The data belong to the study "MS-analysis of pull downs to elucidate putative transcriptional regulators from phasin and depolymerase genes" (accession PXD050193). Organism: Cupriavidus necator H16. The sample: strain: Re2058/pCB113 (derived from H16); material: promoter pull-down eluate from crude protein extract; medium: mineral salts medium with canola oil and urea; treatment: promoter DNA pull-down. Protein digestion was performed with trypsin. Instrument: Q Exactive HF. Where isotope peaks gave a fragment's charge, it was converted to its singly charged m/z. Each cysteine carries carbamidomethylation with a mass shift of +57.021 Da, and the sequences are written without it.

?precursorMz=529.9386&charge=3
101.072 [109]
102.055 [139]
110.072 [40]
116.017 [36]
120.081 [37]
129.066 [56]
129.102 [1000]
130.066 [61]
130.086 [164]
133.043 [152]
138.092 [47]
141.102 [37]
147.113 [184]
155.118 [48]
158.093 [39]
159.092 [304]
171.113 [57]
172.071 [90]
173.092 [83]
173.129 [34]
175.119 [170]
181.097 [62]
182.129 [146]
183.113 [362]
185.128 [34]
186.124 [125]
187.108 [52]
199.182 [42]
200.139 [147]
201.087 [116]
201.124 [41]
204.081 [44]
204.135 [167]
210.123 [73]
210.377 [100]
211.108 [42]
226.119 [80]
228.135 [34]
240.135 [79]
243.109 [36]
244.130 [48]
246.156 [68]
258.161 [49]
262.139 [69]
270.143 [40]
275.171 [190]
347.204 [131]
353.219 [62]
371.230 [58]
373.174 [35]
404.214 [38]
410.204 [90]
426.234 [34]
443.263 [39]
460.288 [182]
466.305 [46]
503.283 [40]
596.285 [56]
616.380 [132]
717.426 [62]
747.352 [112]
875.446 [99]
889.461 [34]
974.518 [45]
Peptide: QVAEWVKEDVEAGK
Conf.: 99%
Formula: C70H110N18O24; Matched intensity: 51%; Backbone bonds with an ion: 9 of 13; Protein match: 3-hydroxyacyl-CoA dehydrogenase/enoyl-CoA hydratase family protein (H16_A0461, Q0KEG0); Residues: 396-409
Assigned peaks:
147.113,y1
204.135,y2
275.171,y3
138.092,y3++
404.214,y4
503.283,y5
747.352,y7
875.446,y8
974.518,y9
228.135,b2
129.102,y1-H2O
130.086,y1-NH3
186.124,y2-H2O
187.108,y2-NH3
210.123,b2-H2O
211.108,b2-NH3
410.204,b4-H2O
596.285,b5-H2O
101.072,a1
200.139,a2
373.174,internal-KED
102.055,immonium E
159.092,immonium W